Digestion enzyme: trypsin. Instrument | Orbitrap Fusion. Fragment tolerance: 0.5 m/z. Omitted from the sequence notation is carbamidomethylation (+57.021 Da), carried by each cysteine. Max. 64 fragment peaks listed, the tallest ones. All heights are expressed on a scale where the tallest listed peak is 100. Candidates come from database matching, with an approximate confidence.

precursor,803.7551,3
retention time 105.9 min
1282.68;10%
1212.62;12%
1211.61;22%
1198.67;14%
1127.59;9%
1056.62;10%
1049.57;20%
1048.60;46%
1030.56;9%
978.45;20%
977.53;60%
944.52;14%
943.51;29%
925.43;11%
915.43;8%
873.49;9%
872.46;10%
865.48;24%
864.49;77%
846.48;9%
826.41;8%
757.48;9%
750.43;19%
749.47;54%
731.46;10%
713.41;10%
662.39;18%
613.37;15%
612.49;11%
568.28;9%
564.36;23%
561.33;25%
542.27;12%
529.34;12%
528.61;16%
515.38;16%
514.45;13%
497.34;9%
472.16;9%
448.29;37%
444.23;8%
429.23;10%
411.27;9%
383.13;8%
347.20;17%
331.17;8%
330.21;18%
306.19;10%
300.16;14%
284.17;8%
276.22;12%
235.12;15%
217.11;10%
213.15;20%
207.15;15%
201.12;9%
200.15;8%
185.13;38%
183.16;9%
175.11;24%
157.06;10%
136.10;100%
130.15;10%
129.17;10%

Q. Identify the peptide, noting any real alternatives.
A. VLSELASGDAIAAYALDSTLTATR
How sure: 99%

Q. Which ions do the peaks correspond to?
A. 136.10 imm Y; 157.06 y1-H2O; 175.11 y1; 185.13 a2; 213.15 b2; 276.22 y2; 300.16 b3; 330.21 y3-NH3; 347.20 y3; 411.27 b4-H2O; 429.23 b4; 448.29 y4; 542.27 b5; 561.33 y5; 564.36 b12++; 613.37 b6; 662.39 y6; 731.46 y7-H2O; 749.47 y7; 750.43 y7 iso1; 757.48 b8; 846.48 y8-H2O or y17-H2O++; 864.49 y8; 865.48 y8 iso1; 872.46 b9; 943.51 b10; 944.52 b10 iso1; 977.53 y9; 978.45 y9 iso1; 1030.56 y10-H2O; 1048.60 y10; 1049.57 y10 iso1; 1056.62 b11; 1127.59 b12; 1198.67 b13; 1211.61 y11; 1212.62 y11 iso1; 1282.68 y12

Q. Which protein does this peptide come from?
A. Acyl-CoA dehydrogenase FadE6 (fadE6, I7FDS5), residues 110 to 133.

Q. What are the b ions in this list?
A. b2, b3, b4, b5, b6, b8, b9, b10, b11, b12 and b13.

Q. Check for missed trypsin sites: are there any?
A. None.